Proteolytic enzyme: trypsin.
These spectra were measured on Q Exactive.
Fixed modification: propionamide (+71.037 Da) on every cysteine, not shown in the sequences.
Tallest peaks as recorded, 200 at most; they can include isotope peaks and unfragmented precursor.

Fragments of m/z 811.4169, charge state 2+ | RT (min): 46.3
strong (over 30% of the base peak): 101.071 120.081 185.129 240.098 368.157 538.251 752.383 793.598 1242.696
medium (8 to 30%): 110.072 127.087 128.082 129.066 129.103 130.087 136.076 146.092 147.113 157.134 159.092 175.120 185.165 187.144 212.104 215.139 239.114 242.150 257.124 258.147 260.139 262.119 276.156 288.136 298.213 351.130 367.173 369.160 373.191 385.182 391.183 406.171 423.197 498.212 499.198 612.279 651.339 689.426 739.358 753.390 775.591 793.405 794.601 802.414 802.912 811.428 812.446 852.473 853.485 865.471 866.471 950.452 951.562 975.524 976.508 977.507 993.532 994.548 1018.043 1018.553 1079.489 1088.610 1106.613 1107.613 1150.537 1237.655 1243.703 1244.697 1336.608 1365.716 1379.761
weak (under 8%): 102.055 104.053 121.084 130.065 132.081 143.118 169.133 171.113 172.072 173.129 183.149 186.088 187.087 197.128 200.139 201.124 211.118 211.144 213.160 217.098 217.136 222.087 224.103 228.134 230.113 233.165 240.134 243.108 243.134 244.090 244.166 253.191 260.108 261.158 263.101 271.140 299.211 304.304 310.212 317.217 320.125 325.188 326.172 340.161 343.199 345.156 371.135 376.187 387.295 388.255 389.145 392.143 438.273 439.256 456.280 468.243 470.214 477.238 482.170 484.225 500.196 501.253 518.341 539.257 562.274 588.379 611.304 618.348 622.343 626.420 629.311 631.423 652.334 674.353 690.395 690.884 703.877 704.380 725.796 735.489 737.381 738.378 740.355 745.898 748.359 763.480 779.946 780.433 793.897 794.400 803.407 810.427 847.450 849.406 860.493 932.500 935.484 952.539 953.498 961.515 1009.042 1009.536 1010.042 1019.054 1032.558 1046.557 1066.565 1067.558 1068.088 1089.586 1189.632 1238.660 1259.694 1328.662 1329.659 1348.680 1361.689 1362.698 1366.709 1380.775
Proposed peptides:
1. QQQMLQITLFDEK [confident, 99%]
Theoretical neutral mass: 1620.8181 Da; Intensity explained: 51%; Bond coverage: 11 of 12; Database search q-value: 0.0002; Observed mass: 1620.819 Da; Order not fixed by the main ion series: none
Matched peaks: a1 = 101.071; immonium E = 102.055; immonium M = 104.053; immonium F = 120.081; immonium F M+1 = 121.084; y1-H2O = 129.103; y1-NH3 = 130.087; y1 = 147.113; int IT-CO = 187.144; int IT-H2O = 197.128; int IT = 215.139; int LF-CO = 233.165; b2-H2O = 239.114; b2-NH3 = 240.098; int LQ = 242.150; b2 = 257.124; y2-H2O = 258.147; int QM = 260.108; int LF = 261.158; y2 = 276.156; int QIT-H2O = 325.188; int QIT = 343.199; b3-H2O = 367.173; b3-NH3 = 368.157; b3-NH3 M+1 = 369.160; int QML = 373.191; int LFD = 376.187; b3 = 385.182; y3 = 391.183; int LQIT = 456.280; int TLFD = 477.238; b4-H2O = 498.212; b4-NH3 = 499.198; int QQML = 501.253; y4 = 538.251; y4 M+1 = 539.257; b5-H2O = 611.304; b5-NH3 = 612.279; b5 = 629.311; y5 = 651.339; y11-H2O++ = 674.353; y12-H2O++ = 738.378; b6-H2O = 739.358; b6-H2O M+1 = 740.355; y6 = 752.383; y6 M+1 = 753.390; p-H2O++ = 802.414; p-H2O++ M+1 = 802.912; p-H2O++ M+2 = 803.407; y7-H2O = 847.450; y7 = 865.471; y7 M+1 = 866.471; b8-H2O = 953.498; y8-H2O = 975.524; y8-NH3 = 976.508; y8-NH3 M+1 = 977.507; y8 = 993.532; b9-H2O = 1066.565; b9-NH3 = 1067.558; y9-H2O = 1088.610; y9-NH3 = 1089.586; y9 = 1106.613; y9 M+1 = 1107.613; y10 = 1237.655; y10 M+1 = 1238.660; b11-H2O = 1328.662; b11-H2O M+1 = 1329.659; y11-NH3 = 1348.680; y11 = 1365.716; y11 M+1 = 1366.709
Probably co-isolated: TWWAETTWQMQR [z=2] - y1 = 175.120; b2 = 288.136; y4 = 562.274; y5 = 748.359; y6 = 849.406; y7 = 950.452; y8 = 1079.489; y9 = 1150.537; y10 = 1336.608